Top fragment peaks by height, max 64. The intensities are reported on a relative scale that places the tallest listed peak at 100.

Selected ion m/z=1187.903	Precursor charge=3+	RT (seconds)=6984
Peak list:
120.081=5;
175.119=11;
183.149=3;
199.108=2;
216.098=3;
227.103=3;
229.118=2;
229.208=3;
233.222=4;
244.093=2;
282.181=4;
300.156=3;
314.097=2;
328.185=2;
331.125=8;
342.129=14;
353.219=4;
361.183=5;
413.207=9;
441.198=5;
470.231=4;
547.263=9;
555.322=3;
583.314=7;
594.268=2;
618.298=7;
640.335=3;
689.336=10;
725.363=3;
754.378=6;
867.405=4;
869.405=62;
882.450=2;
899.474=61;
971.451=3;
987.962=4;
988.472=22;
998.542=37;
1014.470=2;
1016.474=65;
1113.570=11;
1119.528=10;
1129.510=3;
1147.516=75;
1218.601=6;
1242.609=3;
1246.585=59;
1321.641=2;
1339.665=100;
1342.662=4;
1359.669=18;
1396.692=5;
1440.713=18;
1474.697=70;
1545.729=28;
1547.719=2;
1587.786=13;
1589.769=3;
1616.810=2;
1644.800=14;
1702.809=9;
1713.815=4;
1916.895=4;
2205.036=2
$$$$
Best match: [iTRAQ4plex]-MHGLGNDFMVIDAVSQDFTPEDVPIAAWADR (near certain)
Modified residues: an iTRAQ 4-plex tag on the N-terminus
Chemical formula: C155[13C]3H237N40[15N]O49S2
Calculated mass: 3560.6826 Da
Bonds covered: 26 of 30
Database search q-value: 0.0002
Protein: Diaminopimelate epimerase (dapF, A0A1D3HSA7)
Position in protein: 9-39
Precursor neutral mass: 3560.687 Da
Residues whose order the peaks leave open: M1-H2, S15-Q16, P24-I25, A29-D30
Labelled peaks: y1 +R at 175.119, y3 +AD at 361.183, y4 +W at 547.263, y5 +A at 618.298, y6 +A at 689.336, y8 +PI at 899.474, y9 +V at 998.542, y10 +D at 1113.570, y11 +E at 1242.609, y12 +P at 1339.665, y13 +T at 1440.713, y14 +F at 1587.786, y15 +D at 1702.809, b2 +[iTRAQ4plex]-MH at 413.207, b3 +G at 470.231, b4 +L at 583.314, b5 +G at 640.335, b6 +N at 754.378, b7 +D at 869.405, b8 +F at 1016.474, b9 +M at 1147.516, b10 +V at 1246.585, b11 +I at 1359.669, b12 +D at 1474.697, b13 +A at 1545.729, b14 +V at 1644.800, b17++ +SQD at 987.962, y8-NH3 at 882.450, b9-H2O at 1129.510, b15-H2O at 1713.815, b19-H2O at 2205.036, a4 at 555.322, a14 at 1616.810, internal-TP at 199.108, internal-SQ at 216.098, internal-PE at 227.103, internal-ID at 229.118, internal-QD at 244.093, internal-PIA at 282.181, internal-IDA at 300.156, internal-VID at 328.185, internal-SQD at 331.125, internal-PED at 342.129, internal-PIAA at 353.219, internal-PEDV at 441.198, Imm-F at 120.081

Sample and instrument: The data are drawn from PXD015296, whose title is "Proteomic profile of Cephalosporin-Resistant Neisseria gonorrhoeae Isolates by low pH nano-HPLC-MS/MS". Species sampled: Neisseria gonorrhoeae. Sample details: material: cells; medium: GC agar; time: 20 h growth; extract: whole-cell lysate, tryptic peptides; itraq channels: reference strain ATCC 49226 (114) and three cephalosporin-resistant clinical isolates (115, 116, 117). Digestion of the proteins employed trypsin. For these measurements the instrument was Q Exactive.